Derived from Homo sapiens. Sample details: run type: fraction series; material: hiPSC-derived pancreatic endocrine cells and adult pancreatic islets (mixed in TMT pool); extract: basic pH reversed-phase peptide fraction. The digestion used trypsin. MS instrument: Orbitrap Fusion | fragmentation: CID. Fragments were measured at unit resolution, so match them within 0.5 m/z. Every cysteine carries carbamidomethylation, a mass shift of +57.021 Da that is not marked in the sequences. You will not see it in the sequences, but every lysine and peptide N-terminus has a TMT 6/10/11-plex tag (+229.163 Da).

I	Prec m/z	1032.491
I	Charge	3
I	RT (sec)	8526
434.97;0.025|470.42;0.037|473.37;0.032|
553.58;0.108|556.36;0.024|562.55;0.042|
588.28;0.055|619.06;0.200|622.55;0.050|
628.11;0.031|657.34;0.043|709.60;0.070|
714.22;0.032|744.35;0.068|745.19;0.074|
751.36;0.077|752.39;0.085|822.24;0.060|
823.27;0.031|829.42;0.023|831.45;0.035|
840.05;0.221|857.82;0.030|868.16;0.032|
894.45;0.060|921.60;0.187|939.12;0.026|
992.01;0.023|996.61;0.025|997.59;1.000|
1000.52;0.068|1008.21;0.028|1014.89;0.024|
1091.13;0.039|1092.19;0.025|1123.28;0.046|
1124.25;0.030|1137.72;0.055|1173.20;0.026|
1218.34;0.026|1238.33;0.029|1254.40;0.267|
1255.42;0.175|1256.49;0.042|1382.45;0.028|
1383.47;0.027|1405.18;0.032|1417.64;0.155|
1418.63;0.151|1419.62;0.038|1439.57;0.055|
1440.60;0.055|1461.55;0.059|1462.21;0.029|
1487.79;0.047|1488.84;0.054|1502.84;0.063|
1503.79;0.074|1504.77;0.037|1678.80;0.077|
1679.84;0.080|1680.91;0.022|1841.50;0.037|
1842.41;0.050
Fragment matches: 1254.40 (b(22)^2 or b(10)); 840.05 (y(16)^2); 921.60 (y(17)^2); 1417.64 (b(11)); 1418.63 (b(11)+i); 1679.84 (y(16)+i); 751.36 (y(6)); 1678.80 (y(16)); 822.24 (y(7)); 1137.72 (b(20)^2); 1440.60 (y(13)+i); 1439.57 (y(13)); 588.28 (y(5)); 657.34 (b(3)); 473.37 (y(4)); 714.22 (b(4)); 823.27 (y(7)+i); 1382.45 (y(12)); 1383.47 (y(12)+i); 1173.20 (b(21)^2)
Match: YTYGPGATTIYPAAGGSDDWAYDQGIR [0.99]
Modified residues: only the fixed ones
Intensity explained: 35%
Backbone bonds with an ion: 10 of 26
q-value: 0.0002
Measured neutral mass: 3094.451 Da
Order not shown by the fragments: Y1-Y3, P5-I10, P12-A14, G16-W20, Q24-R27